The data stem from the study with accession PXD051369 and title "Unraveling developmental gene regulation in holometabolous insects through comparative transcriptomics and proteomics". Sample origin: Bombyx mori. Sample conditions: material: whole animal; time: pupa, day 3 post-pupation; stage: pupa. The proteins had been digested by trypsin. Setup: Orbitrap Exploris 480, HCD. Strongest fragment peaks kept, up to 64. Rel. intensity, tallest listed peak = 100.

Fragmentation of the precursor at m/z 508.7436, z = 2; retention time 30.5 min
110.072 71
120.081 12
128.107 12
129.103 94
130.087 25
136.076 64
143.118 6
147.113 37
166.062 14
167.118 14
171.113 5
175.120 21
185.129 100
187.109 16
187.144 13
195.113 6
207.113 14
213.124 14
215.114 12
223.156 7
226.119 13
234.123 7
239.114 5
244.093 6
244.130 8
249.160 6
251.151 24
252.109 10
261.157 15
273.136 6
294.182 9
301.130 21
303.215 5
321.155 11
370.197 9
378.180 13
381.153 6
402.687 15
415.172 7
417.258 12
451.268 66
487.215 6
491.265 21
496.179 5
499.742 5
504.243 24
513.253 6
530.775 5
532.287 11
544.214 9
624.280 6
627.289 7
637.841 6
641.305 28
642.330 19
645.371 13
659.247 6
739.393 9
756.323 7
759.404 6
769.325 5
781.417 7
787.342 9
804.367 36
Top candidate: [Acetyl]-GIYHNENK
Certainty: 0.85
Modified residues: acetylation on the N-terminus
Calculated monoisotopic mass: 1015.4723 Da
Error: +0.3 ppm
Explained intensity: 60%
Bonds covered: 6 of 7
Measured neutral mass: 1015.473 Da
Stretches of unproven order: G1-I2
Fragment assignments:
imm H 110.072
y1-H2O+ 129.103
y1-NH3+ 130.087
imm Y 136.076
y1+ 147.113
a2+ 185.129
b2-H2O+ 195.113
b2+ 213.124
int NE 244.093
y2-NH3+ 244.130
int HN 252.109
y2+ 261.157
int YH-CO 273.136
int YH 301.130
y5++ 321.155
int HNE 381.153
y6++ 402.687
int YHN 415.172
y4-NH3+ 487.215
prec-H2O++ 499.742
y4+ 504.243
b4+ 513.253
int YHNE 544.214
y5-NH3+ 624.280
b5+ 627.289
y5+ 641.305
y6-NH3+ 787.342
y6+ 804.367